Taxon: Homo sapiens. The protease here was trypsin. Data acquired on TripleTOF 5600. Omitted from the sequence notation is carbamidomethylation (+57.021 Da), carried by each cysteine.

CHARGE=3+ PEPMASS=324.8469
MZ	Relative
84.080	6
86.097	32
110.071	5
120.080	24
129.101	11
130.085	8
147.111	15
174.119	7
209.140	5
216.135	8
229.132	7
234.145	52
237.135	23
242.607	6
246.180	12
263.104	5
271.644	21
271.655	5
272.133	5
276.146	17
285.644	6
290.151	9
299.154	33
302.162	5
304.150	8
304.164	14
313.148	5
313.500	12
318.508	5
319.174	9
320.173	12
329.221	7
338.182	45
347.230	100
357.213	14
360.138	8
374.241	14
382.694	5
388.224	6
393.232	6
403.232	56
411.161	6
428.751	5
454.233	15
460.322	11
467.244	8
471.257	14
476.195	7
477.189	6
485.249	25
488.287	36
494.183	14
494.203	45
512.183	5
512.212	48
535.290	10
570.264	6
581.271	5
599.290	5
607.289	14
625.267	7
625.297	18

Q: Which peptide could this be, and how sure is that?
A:
1. HVTFNQVK: 0.99

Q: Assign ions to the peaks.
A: {"immonium K-NH3": 84.080, "immonium H": 110.071, "immonium F": 120.080, "y1-H2O": 129.101, "y1-NH3": 130.085, "y1": 147.111, "a2": 209.140, "b2": 237.135, "y2": 246.180, "precursor-NH3^3": 319.174, "b3-H2O": 320.173, "b3": 338.182, "y3-NH3": 357.213, "y3": 374.241, "b4-H2O": 467.244, "y4-NH3": 471.257, "b4": 485.249, "y4": 488.287, "b5": 599.290}

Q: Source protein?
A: Tryptophan--tRNA ligase, cytoplasmic (WARS1, P23381), residues 257 to 264.